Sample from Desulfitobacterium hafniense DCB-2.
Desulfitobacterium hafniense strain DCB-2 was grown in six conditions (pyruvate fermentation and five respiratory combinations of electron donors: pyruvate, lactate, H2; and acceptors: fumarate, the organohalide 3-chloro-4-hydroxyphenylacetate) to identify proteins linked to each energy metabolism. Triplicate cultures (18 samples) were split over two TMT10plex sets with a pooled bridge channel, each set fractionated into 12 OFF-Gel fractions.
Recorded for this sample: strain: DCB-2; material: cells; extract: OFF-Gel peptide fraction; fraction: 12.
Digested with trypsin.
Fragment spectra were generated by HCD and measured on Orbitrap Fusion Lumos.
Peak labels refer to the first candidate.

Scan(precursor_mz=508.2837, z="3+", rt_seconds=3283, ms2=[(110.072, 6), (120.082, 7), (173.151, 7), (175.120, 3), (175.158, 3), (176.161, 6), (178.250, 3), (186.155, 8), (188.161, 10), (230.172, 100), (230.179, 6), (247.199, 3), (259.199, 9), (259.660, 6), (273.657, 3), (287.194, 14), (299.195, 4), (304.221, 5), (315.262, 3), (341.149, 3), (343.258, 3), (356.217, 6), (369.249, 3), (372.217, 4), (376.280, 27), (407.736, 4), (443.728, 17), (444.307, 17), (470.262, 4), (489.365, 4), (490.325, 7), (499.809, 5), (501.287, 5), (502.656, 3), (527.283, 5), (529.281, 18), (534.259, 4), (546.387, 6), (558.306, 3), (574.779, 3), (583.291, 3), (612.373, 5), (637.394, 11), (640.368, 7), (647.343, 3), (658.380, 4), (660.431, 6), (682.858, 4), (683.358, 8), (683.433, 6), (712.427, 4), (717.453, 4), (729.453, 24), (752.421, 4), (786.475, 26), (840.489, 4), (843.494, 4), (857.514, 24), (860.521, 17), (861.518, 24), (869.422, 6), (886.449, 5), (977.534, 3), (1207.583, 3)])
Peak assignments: 376.280 (y1 +K(tmt)) | 490.325 (y2 +N) | 637.394 (y3 +F) | 752.421 (y4 +D) | 977.534 (y6 +PQ) | 273.657 (b2 2+ +(tmt)-RC(cam)) | 886.449 (b5 +PQD) | 443.728 (b5 2+) | 529.281 (b2-NH3) | 869.422 (b5-NH3) | 120.082 (F immonium) | 230.172 (intact tag)
Assignment: (tmt)-RC(cam)PQDFNK(tmt)
Certainty: almost certain
Modified residues: a TMT 6/10/11-plex tag on the N-terminus, carbamidomethylation on C2 and a TMT 6/10/11-plex tag on K8; Molecular formula: C60[13C]8H109N17[15N]2O18S; Monoisotopic mass: 1521.8128 Da; Error: +10.8 ppm; From protein: AAA ATPase (Dhaf_2031, B8FRF3); Organism: Desulfitobacterium hafniense; Precursor neutral mass: 1521.829 Da